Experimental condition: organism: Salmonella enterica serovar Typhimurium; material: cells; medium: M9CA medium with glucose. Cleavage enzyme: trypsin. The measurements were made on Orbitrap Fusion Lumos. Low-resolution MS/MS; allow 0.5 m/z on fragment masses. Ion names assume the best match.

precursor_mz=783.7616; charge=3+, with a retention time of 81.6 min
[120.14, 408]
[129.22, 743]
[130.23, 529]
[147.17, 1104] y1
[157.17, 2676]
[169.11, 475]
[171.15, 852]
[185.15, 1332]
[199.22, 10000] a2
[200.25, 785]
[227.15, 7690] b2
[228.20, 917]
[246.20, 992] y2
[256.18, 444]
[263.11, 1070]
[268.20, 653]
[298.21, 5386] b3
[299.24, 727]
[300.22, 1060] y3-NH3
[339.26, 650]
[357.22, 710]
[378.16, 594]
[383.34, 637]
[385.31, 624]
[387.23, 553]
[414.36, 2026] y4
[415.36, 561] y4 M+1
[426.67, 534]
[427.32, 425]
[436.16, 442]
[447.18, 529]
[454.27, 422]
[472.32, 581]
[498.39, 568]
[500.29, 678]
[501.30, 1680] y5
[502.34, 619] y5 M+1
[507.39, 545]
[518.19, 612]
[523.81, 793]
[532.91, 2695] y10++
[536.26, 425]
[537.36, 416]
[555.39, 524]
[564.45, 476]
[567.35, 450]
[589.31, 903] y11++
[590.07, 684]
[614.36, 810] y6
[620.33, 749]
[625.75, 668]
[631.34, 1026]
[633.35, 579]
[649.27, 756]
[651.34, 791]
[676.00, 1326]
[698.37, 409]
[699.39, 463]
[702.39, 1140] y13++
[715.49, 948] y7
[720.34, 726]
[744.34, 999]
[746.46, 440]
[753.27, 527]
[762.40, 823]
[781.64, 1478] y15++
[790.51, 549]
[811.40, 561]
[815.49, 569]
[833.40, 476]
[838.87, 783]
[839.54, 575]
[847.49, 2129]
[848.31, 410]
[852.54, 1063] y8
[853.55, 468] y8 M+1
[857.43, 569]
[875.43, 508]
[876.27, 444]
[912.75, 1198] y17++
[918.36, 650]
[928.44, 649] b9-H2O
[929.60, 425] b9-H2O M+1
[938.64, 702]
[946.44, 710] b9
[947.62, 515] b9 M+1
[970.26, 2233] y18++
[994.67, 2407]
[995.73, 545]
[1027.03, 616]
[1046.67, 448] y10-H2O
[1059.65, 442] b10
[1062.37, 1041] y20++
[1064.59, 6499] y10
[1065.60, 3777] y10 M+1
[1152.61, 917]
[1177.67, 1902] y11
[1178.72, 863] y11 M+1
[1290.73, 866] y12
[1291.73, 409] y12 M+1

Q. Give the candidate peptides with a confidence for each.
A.
1) LIAIDM(ox)DGTLLLPDHTISPAVK [0.99]

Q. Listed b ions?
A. b2, b3, b9 and b10.

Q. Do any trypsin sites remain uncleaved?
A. Zero.